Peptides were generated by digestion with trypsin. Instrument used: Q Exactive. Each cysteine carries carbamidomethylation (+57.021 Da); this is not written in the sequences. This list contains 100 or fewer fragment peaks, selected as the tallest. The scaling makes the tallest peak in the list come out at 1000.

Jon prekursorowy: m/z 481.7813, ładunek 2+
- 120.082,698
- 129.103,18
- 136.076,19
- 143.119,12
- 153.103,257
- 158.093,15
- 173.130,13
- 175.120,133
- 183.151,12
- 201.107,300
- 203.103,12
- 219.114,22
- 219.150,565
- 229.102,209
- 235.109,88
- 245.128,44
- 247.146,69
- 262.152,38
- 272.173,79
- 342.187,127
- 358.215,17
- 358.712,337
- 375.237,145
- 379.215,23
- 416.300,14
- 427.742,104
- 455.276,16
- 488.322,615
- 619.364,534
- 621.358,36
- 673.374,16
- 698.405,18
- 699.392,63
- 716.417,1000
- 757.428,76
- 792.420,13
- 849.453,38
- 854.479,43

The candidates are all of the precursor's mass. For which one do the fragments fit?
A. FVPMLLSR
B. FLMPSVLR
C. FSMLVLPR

Candidate A, FVPMLLSR.

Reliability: almost certain, 99%
Identified fragments:
* 120.082 = imm(F)
* 158.093 = y1-NH3+
* 175.120 = y1+
* 201.107 = int PM-CO
* 219.150 = a2+
* 229.102 = int PM
* 245.128 = y2-NH3+
* 247.146 = b2+
* 262.152 = y2+
* 342.187 = int PML
* 358.215 = y3-NH3+
* 358.712 = y6++
* 375.237 = y3+
* 488.322 = y4+
* 619.364 = y5+
* 698.405 = y6-H2O+
* 699.392 = y6-NH3+
* 716.417 = y6+